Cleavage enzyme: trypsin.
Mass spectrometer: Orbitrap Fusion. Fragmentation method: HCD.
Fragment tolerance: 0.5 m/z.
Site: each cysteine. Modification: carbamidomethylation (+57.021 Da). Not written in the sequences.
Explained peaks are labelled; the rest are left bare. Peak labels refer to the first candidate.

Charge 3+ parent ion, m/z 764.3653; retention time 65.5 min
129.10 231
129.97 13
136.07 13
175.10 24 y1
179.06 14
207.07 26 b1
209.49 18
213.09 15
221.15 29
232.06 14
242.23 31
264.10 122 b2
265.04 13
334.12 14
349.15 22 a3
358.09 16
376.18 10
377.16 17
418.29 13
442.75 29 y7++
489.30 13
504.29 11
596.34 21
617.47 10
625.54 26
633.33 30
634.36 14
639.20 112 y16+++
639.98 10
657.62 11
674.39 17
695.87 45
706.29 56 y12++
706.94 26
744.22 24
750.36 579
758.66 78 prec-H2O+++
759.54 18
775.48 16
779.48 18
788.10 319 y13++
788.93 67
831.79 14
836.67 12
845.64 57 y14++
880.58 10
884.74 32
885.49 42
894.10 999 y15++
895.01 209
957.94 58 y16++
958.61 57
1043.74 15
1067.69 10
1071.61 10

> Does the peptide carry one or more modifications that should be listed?
Yes. To report: carbamylation on the N-terminus.

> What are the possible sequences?
(+43.01)-YGLKPDYPMVAESYSESRR
Certainty: 85%

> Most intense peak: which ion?
The peak at m/z 894.10 is y15++: the last 15 residues (PDYPMVAESYSESRR), charge 2+.

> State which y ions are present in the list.
y1, y7, y12, y13, y14, y15 and y16.

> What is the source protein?
MucR family transcriptional regulator (N4G62_16660, A0ABU5LV99, Sphingomonas sanguinis), residues 110 to 128 (shared; other genes: 1).